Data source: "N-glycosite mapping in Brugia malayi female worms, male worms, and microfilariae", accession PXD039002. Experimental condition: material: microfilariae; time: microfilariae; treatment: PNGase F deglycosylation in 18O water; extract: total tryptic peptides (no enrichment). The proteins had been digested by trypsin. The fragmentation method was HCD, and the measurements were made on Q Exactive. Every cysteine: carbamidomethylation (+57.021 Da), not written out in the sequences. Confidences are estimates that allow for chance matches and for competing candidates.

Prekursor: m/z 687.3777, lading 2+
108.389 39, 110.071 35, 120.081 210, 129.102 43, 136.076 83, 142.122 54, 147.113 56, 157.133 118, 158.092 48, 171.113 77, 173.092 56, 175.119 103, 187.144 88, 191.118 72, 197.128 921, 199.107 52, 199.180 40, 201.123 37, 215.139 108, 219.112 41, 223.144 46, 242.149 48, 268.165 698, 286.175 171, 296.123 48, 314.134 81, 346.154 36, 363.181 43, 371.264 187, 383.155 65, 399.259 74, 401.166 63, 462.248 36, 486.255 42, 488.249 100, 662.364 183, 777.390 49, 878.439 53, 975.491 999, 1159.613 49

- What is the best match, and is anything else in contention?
  - LTAIPTDSLVGMR, 99%

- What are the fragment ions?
  158.092 y1-17
171.113 int PT-28
173.092 int TA
175.119 y1
187.144 a2
197.128 b2-18
199.107 int PT
201.123 int SL
215.139 b2
268.165 b3-18
286.175 b3
296.123 int PTD-18
314.134 int PTD
346.154 y3-17
363.181 y3
371.264 a4
399.259 b4
401.166 int PTDS
462.248 y4
488.249 y9^2
662.364 y6
777.390 y7
878.439 y8
975.491 y9
1159.613 y11

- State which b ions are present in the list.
  b2, b3 and b4.

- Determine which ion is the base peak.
  The peak at m/z 975.491 is assigned to y9, which represents the last 9 residues (PTDSLVGMR), charge 1+.

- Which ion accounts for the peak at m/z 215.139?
  m/z 215.139 is due to b2, that is, the first 2 residues (LT), charge 1+.

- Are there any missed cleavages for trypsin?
  None present.